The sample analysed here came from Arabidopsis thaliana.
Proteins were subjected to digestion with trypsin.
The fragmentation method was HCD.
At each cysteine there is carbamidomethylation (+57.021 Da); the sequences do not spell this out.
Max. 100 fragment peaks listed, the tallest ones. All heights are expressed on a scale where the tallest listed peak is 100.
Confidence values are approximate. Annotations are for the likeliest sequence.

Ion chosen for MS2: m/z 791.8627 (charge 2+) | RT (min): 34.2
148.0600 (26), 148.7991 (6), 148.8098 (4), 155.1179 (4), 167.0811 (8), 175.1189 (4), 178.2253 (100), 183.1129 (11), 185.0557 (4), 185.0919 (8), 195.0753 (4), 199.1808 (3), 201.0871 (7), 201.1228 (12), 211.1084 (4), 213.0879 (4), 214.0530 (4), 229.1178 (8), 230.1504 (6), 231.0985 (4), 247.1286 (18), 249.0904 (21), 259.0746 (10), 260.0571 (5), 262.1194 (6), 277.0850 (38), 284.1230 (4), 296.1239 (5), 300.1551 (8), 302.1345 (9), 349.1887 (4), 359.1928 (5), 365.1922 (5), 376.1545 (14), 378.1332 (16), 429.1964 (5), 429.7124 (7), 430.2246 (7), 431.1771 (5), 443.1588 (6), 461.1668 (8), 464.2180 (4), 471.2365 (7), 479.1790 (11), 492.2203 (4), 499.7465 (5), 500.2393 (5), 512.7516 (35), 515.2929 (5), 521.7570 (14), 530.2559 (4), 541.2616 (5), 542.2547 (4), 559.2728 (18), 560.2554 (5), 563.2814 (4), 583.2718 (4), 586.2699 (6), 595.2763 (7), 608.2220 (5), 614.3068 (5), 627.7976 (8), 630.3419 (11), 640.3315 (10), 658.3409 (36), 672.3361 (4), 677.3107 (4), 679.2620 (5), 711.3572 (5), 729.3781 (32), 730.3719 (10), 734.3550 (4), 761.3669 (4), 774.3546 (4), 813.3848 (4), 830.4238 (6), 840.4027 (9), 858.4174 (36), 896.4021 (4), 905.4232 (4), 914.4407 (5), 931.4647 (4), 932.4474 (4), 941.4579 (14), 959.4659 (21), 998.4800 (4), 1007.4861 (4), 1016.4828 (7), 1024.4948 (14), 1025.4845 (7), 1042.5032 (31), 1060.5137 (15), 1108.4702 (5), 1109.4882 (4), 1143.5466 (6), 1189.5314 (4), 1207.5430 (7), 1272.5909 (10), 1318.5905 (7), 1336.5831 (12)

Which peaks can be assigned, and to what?
- 148.06: y1
- 247.13: y2
- 230.15: b2
- 359.19: b3
- 430.22: b4
- 559.27: b5
- 658.34: b6
- 729.38: b7
- 365.19: b7^2
- 858.42: b8
- 429.71: b8^2
- 959.47: b9
- 1060.51: b10
- 1207.54: b11
- 1336.58: b12
- 229.12: y2-H2O
- 560.26: y5-CH4SO
- 541.26: b5-H2O
- 640.33: b6-H2O
- 711.36: b7-H2O
- 840.40: b8-H2O
- 941.46: b9-H2O
- 471.24: b9-H2O^2
- 1042.50: b10-H2O
- 521.76: b10-H2O^2
- 1143.55: b11-CH4SO
- 1189.53: b11-H2O
- 595.28: b11-H2O^2
- 1272.59: b12-CH4SO
- 1318.59: b12-H2O
- 630.34: a6
- 830.42: a8
- 284.12: int. TEA-H2O
- 300.16: int. AEV
- 302.13: int. TEA
- 376.15: int. M[Oxidation]EV
- 378.13: int. TM[Oxidation]E
- 429.20: int. EAEV
- 431.18: int. TEAE
- 479.18: int. ETTM[Oxidation]

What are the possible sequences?
#1 KTEAEVAETTM[Oxidation]EVE (0.99)

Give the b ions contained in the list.
b2, b3, b4, b5, b6, b7, b8, b9, b10, b11 and b12.

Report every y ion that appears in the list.
y1 and y2.

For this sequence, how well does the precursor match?
theoretical_mz=791.8613; error=+1.8 ppm.